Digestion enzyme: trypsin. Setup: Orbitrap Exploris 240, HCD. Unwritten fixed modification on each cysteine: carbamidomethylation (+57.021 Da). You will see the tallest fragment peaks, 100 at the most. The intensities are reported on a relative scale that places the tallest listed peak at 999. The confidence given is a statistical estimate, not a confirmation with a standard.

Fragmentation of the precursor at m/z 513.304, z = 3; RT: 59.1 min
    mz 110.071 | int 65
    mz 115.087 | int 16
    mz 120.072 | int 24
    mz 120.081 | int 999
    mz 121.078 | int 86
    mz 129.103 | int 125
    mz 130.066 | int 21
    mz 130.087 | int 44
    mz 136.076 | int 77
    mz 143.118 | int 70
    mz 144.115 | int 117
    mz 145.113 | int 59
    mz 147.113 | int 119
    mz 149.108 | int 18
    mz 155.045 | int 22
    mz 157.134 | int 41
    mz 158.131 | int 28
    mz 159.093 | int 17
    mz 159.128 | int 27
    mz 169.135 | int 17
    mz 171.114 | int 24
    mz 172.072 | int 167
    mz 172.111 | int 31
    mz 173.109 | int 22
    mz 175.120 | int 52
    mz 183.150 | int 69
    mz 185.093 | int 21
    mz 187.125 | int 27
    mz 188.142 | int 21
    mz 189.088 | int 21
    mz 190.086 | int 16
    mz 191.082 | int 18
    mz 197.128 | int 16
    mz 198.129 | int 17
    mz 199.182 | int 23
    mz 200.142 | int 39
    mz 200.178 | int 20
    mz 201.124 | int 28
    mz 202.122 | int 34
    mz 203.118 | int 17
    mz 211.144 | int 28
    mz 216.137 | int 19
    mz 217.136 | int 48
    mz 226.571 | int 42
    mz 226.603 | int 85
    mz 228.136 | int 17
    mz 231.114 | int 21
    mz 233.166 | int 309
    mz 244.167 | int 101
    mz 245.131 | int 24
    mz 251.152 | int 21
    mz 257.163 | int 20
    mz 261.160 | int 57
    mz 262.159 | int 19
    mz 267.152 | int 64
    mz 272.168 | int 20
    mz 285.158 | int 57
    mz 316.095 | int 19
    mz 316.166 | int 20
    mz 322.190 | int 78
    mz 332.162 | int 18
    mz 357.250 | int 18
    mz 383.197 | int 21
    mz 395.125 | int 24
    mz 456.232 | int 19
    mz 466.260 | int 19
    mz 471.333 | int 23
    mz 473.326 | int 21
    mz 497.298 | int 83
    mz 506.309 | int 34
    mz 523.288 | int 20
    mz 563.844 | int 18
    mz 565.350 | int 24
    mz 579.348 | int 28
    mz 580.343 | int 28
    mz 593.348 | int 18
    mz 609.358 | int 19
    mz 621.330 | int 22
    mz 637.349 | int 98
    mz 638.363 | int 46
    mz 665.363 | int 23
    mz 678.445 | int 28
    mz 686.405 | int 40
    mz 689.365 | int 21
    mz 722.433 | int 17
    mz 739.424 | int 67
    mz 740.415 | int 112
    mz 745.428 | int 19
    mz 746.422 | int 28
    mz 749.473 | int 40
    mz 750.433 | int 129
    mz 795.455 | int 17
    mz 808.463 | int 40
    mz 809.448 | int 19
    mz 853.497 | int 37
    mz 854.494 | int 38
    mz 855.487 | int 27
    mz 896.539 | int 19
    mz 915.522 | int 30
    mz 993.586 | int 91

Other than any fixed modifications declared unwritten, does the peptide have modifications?
No, none.

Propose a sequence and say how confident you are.
FIGNIPFAIAHIPK - almost certain, 99%

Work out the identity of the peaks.
* 110.071 = imm(H)
* 120.081 = imm(F)
* 129.103 = y1-H2O
* 130.087 = y1-NH3
* 147.113 = y1
* 233.166 = a2
* 244.167 = y2
* 261.160 = b2
* 285.158 = int(IGN)
* 316.166 = int(PFA)
* 322.190 = int(IAH)
* 357.250 = y3
* 497.298 = y9^2
* 565.350 = y5
* 637.349 = int(PFAIAH)
* 749.473 = y7
* 896.539 = y8
* 993.586 = y9

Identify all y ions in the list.
y1, y2, y3, y5, y7, y8 and y9.